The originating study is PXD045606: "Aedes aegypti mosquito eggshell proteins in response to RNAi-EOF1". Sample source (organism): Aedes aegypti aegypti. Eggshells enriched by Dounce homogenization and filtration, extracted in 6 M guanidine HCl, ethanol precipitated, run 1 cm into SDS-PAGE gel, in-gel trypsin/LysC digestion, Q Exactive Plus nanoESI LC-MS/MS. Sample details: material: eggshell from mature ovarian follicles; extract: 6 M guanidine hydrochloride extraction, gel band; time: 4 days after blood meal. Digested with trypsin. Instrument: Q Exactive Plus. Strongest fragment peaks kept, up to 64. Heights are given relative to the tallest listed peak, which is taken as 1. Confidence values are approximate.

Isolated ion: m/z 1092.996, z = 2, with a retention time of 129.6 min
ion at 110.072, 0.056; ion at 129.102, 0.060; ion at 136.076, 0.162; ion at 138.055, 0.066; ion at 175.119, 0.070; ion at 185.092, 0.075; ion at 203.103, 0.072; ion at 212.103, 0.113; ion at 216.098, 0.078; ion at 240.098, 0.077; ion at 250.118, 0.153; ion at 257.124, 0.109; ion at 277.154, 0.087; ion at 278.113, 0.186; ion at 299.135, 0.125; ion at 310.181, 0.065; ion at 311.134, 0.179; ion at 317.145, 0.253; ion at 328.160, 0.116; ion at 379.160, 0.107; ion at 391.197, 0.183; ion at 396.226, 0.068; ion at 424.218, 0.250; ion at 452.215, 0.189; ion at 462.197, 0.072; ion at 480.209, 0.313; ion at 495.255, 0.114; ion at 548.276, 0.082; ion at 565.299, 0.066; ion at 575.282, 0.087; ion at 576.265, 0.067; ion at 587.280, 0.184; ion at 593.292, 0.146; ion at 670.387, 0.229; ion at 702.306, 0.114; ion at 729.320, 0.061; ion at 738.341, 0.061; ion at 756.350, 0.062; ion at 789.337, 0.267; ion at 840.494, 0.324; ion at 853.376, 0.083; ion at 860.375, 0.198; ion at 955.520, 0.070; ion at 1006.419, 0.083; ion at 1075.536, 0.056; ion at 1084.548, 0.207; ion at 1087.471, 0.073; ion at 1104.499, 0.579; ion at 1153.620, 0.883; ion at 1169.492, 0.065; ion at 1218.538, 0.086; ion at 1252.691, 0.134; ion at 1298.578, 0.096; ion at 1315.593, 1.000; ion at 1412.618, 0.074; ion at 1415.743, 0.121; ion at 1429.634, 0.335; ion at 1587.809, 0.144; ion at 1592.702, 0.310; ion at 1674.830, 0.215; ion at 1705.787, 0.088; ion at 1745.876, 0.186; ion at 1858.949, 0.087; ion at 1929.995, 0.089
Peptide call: TTNYLYNPNPFASDYNYK
Certainty: 99%
Could also be: none
Modifications: none | Molecular formula: C101H137N23O32 | Calculated mass: 2183.9800 Da | Backbone bonds with an ion: 14 of 17 | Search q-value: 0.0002 | Neutral mass: 2183.977 Da | Order not shown by the fragments: P10-F11, Y17-K18
Peak labels: y11 = 1315.593, y9 = 1104.499, y12 = 1429.634, b4 = 480.209, y13 = 1592.702, y6 = 789.337, b3 = 317.145, y3 = 424.218, y7 = 860.375, a4 = 452.215, int(NY) = 278.113, y4 = 587.280, int(NYL) = 391.197, immonium Y = 136.076, int(NY-CO) = 250.118, b5 = 593.292, b3-H2O = 299.135, y5 = 702.306, int(NP) = 212.103, int(TNY) = 379.160, y11-NH3 = 1298.578, y14 = 1705.787, int(YL) = 277.154, b5-H2O = 575.282, y10 = 1218.538, b7-NH3 = 853.376, int(TN) = 216.098, b2-H2O = 185.092, y12-NH3 = 1412.618, y9-NH3 = 1087.471, b2 = 203.103, b4-H2O = 462.197, b5-NH3 = 576.265, a5 = 565.299, y2 = 310.181, b6 = 756.350, b6-H2O = 738.341, y1-H2O = 129.102